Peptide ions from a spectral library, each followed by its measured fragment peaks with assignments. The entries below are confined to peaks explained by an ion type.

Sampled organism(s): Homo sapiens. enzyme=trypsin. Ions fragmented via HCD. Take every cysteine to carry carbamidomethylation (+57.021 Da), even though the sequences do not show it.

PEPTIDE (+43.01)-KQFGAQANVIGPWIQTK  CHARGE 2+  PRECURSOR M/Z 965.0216
147.112 | 0.167 y1
155.081 | 0.063 int(GP)
159.092 | 0.063 Imm-W
172.108 | 0.069 b1
230.114 | 0.048 int(QT)
248.160 | 0.290 y2
256.145 | 0.052 int(PW-CO)
276.134 | 0.114 int(QF)
282.155 | 0.054 b2-H2O
283.140 | 0.167 b2-NH3
284.140 | 0.186 int(PW)
285.157 | 0.070 int(ANV)
358.208 | 0.283 y3-H2O
359.193 | 0.354 y3-NH3
376.221 | 0.256 y3
397.223 | 0.045 int(PWI)
404.194 | 0.129 int(QFGA)
454.245 | 0.151 int(IGPW)
489.302 | 0.260 y4
558.272 | 0.047 b5-NH3
575.294 | 0.118 b5
686.330 | 0.053 b6-NH3
772.434 | 0.386 y6
829.457 | 1.000 y7
888.431 | 0.044 b8
942.545 | 0.286 y8
970.475 | 0.064 b9-NH3
1041.621 | 0.091 y9
1083.560 | 0.054 b10-NH3
1140.573 | 0.047 b11-NH3
1155.651 | 0.162 y10
1226.690 | 0.188 y11
1337.733 | 0.050 y12-NH3
1354.754 | 0.065 y12
1425.771 | 0.059 y13
1482.815 | 0.133 y14
1629.870 | 0.050 y15
Probability correct: 99%

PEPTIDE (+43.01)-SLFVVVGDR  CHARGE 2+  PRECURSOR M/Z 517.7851
219.149 | 0.136 int(FV-CO)
226.118 | 0.616 b2-H2O
244.128 | 0.426 b2
247.143 | 0.084 int(FV)
330.140 | 0.055 y3-NH3
347.166 | 0.302 y3
363.202 | 0.095 a3
391.196 | 0.485 b3
429.207 | 0.056 y4-NH3
446.234 | 0.460 y4
490.264 | 0.182 b4
545.302 | 1.000 y5
644.370 | 0.904 y6
791.438 | 0.626 y7
904.526 | 0.080 y8
Probability correct: 99%

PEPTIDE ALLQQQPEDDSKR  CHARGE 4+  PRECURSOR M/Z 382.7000
157.135 | 1.000 a2
175.120 | 0.997 y1
185.130 | 0.677 b2
195.628 | 0.150 y3++
298.215 | 0.307 b3
303.217 | 0.210 y2
342.132 | 0.161 int(PED)
366.171 | 0.094 y6-H2O++
370.212 | 0.145 int(LQQ)
390.249 | 0.849 y3
423.704 | 0.352 y7++
426.276 | 0.182 b4
457.158 | 0.159 int(PEDD)
505.276 | 0.537 y4
554.332 | 0.129 b5
602.298 | 0.100 y5-H2O
620.304 | 0.881 y5
731.337 | 0.194 y6-H2O
749.349 | 0.654 y6
846.396 | 0.184 y7
Probability correct: 99%

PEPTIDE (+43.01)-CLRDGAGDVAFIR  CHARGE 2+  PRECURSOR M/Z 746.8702
112.087 | 0.087 Imm-R-NH3
120.081 | 0.437 Imm-F
133.043 | 0.132 Imm-C(cam)
158.092 | 0.103 y1-NH3
175.119 | 0.873 y1
176.049 | 0.090 a1
204.044 | 0.311 b1
271.176 | 0.222 y2-NH3
288.202 | 0.076 y2
418.244 | 0.085 y3-NH3
435.272 | 0.073 y3
444.685 | 0.053 b8++
506.311 | 0.069 y4
580.299 | 0.056 y11-NH3++
588.254 | 0.135 b4
605.377 | 0.823 y5
738.356 | 1.000 precursor-NH3++
777.426 | 0.123 y7
848.456 | 0.071 y8
871.334 | 0.216 b8-NH3
888.360 | 0.578 b8
905.484 | 0.327 y9
987.436 | 0.082 b9
1020.513 | 0.270 y10
1030.474 | 0.071 a10
1058.468 | 0.163 b10
1159.590 | 0.110 y11-NH3
1205.543 | 0.114 b11
1272.663 | 0.067 y12-NH3
Probability correct: 99%

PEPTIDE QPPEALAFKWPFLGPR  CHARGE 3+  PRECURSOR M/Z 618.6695
120.080 | 0.068 Imm-F
157.133 | 0.036 int(AL-CO)
159.091 | 0.223 Imm-W
185.128 | 0.031 int(AL)
208.107 | 0.259 b2-H2O
209.091 | 0.071 b2-NH3
217.132 | 0.042 int(PF-CO)
227.101 | 0.076 int(PE)
245.127 | 0.043 int(PF)
276.170 | 0.067 int(FK)
298.137 | 0.311 int(PEA)
329.192 | 0.087 y3
442.275 | 0.200 y4
589.345 | 0.071 y5
686.394 | 1.000 y6
689.359 | 0.065 b7-H2O
814.948 | 0.121 y14++
836.428 | 0.156 b8-H2O
837.416 | 0.052 b8-NH3
872.473 | 0.306 y7
964.518 | 0.066 b9-H2O
1000.575 | 0.073 y8
1147.643 | 0.124 y9
Probability correct: 99%